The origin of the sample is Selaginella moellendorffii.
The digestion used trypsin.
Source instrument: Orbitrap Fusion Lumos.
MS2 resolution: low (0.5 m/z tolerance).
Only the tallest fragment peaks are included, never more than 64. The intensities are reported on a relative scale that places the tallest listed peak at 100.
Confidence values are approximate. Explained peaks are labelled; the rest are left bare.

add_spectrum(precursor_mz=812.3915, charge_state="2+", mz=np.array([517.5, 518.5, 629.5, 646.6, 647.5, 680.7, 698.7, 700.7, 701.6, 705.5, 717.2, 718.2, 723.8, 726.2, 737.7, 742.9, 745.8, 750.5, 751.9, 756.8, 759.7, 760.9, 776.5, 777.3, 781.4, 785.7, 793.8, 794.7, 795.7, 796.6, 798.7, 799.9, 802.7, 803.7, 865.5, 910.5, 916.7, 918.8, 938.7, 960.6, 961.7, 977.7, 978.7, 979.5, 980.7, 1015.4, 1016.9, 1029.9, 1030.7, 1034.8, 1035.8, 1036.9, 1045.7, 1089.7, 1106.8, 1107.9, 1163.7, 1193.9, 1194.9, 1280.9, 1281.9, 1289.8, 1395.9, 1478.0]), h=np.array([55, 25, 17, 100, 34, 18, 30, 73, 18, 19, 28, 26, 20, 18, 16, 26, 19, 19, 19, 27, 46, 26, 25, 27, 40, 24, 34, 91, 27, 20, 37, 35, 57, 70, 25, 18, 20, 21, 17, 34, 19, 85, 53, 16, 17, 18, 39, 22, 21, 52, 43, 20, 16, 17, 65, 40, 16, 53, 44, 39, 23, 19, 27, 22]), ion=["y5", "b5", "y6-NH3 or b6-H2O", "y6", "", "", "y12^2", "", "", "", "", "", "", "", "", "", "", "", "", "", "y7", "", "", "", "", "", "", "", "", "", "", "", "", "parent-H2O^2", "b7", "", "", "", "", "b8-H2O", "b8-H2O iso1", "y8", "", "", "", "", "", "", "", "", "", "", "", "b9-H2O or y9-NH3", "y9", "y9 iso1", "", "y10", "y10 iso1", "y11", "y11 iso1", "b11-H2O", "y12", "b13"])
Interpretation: LDDSSEW[+31.9898]IESLGIK
Certainty: 90%
Lower-ranked matches: none in contention
Chemical formula: C70H110N16O28
Calculated monoisotopic mass: 1622.7675 Da
Precursor error: +0.6 ppm
Bonds covered: 9 of 13
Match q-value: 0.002
Measured neutral mass: 1622.768 Da
Order not fixed by the main ion series: L1-D2, S10-I13